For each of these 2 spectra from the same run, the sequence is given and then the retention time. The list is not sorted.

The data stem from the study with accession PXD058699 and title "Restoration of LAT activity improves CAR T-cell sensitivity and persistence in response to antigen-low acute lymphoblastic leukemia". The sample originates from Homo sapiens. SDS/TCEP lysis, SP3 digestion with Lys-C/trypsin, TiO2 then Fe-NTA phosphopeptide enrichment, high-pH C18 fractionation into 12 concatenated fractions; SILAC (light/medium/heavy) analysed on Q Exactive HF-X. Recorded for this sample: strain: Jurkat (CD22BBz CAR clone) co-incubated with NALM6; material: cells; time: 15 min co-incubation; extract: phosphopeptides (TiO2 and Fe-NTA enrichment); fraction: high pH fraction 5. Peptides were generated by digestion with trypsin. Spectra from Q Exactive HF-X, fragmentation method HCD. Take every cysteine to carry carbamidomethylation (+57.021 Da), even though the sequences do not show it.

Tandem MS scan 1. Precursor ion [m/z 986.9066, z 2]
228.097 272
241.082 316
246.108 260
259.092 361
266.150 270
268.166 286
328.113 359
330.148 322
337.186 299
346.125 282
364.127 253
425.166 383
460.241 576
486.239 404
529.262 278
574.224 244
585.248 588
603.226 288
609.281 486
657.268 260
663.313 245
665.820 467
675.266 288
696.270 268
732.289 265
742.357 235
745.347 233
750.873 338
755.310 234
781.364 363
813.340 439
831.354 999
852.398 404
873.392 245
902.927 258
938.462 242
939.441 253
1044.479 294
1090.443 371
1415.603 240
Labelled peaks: y5 (460.241); y7 +QS(ph) (755.310); b2 +EE (259.092); b3 +S (346.125); b5 +PM (574.224); b6 +T (675.266); b7 +G (732.289); b8 +V (831.354); b10 +CV (1090.443); y3-H2O (246.108); y6-H3PO4 (529.262); y10-H3PO4 (1044.479); b2-H2O (241.082); b3-H2O (328.113); b4-H2O (425.166); b8-H2O (813.340); b13-H3PO4 (1415.603); int PVA (268.166); int PMT (330.148); int S(ph)PV (364.127); int PMTGV (486.239)
Interpretation: EESPMTGVCVQQS(ph)PVASS, confident
RT: 76.6 min

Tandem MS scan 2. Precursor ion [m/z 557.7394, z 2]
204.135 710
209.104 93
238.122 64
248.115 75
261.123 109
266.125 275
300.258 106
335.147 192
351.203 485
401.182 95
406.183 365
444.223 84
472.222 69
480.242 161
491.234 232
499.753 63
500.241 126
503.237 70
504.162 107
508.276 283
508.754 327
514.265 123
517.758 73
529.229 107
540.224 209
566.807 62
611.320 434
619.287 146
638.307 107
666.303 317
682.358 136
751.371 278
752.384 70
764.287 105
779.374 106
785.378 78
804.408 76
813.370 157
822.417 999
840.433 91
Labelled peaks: y2 +GK (204.135); y3 +F (351.203); y4 +Y (514.265); y5 +P (611.320); y6 +A (682.358); y9 2+ +HAS(ph) (529.229); b3 +GHA (266.125); b5 +S(ph)A (504.162); y7-H3PO4 (751.371); y8-H3PO4 (822.417); y9-H3PO4 2+ (480.242); b3-H2O (248.115); b4-H3PO4 (335.147); b5-H3PO4 (406.183); b6-H3PO4 (503.237); b7-H3PO4 (666.303); b8-H3PO4 (813.370); precursor-H3PO4 2+ (508.754); int HA (209.104); int PY (261.123)
Interpretation: GHAS(ph)APYFGK, confident
RT: 30.4 min